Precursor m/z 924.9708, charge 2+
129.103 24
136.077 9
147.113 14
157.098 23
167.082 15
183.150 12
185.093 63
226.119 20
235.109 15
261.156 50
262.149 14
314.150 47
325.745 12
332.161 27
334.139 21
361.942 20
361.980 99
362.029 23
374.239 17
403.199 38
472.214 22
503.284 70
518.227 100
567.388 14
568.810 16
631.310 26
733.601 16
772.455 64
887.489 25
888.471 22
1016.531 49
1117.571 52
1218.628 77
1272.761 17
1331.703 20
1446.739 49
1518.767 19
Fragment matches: 129.10 -> y1-H2O | 147.11 -> y1 | 157.10 -> a2 | 167.08 -> b2-H2O | 185.09 -> b2 | 235.11 -> SF internal | 261.16 -> y2 | 314.15 -> b3-H2O | 332.16 -> b3 | 334.14 -> FAD internal | 374.24 -> y3 | 403.20 -> b4 | 503.28 -> y4 | 518.23 -> b5 | 631.31 -> b6 | 772.46 -> y7 | 887.49 -> y8 | 1016.53 -> y9 | 1117.57 -> y10 | 1218.63 -> y11 | 1331.70 -> y12 | 1446.74 -> y13
Candidate: PSFADLTTEN[Deamidated]GLVELNK
Reliability: 0.99
Close rivals: none in contention
Formula: C81H129N19O30 | Matched intensity: 73% | Residues the ladder does not order: P1-S2, G11-V13

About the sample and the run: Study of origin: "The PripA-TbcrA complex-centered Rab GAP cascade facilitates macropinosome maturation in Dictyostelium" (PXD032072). The specimen is from Dictyostelium discoideum. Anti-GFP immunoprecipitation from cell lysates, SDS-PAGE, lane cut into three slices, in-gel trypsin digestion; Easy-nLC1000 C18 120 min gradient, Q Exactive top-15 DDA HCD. Proteins were subjected to digestion with trypsin. Fragmentation by HCD; spectra measured on Q Exactive.